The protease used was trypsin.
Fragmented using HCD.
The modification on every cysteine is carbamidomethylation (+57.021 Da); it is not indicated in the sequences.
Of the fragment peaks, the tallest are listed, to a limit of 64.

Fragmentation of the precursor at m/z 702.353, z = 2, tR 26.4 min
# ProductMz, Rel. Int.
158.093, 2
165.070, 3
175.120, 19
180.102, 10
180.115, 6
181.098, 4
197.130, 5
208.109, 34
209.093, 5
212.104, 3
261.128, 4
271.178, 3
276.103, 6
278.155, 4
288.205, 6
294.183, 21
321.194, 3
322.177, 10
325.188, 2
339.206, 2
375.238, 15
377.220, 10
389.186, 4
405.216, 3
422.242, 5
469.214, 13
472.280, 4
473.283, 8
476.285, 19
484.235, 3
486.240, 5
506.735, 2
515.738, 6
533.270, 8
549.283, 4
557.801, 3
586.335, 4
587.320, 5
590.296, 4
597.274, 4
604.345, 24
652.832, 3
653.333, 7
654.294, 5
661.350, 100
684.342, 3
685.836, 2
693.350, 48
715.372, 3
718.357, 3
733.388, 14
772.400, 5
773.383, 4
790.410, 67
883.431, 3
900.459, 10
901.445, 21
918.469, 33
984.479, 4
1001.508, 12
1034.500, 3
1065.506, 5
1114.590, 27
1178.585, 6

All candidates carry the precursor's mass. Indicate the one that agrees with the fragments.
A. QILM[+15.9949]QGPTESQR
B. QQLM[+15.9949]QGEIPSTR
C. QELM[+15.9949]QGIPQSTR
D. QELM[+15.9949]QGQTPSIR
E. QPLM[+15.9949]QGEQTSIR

Pick E, QPLM[+15.9949]QGEQTSIR. Ion types: b and y; matched: 1 for A, 2 for B, 1 for C, 4 for D and 12 for E.

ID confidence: 99%
Interpreted peaks:
  175.120 y1 +R
  288.205 y2 +I
  375.238 y3 +S
  476.285 y4 +T
  604.345 y5 +Q
  733.388 y6 +E
  790.410 y7 +G
  918.469 y8 +Q
  1065.506 y9 +M[+15.9949]
  1178.585 y10 +L
  339.206 b3 +QPL
  486.240 b4 +M[+15.9949]
  158.093 y1-NH3
  271.178 y2-NH3
  586.335 y5-H2O
  587.320 y5-NH3
  715.372 y6-H2O
  772.400 y7-H2O
  773.383 y7-NH3
  900.459 y8-H2O
  901.445 y8-NH3
  1001.508 y9-CH4SO
  1114.590 y10-CH4SO
  208.109 b2-H2O
  209.093 b2-NH3
  321.194 b3-H2O
  322.177 b3-NH3
  422.242 b4-CH4SO
  469.214 b4-NH3
  597.274 b5-NH3
  654.294 b6-NH3
  693.350 p-H2O(2+)
  261.128 LM[+15.9949] internal
  276.103 M[+15.9949]Q internal
  389.186 LM[+15.9949]Q internal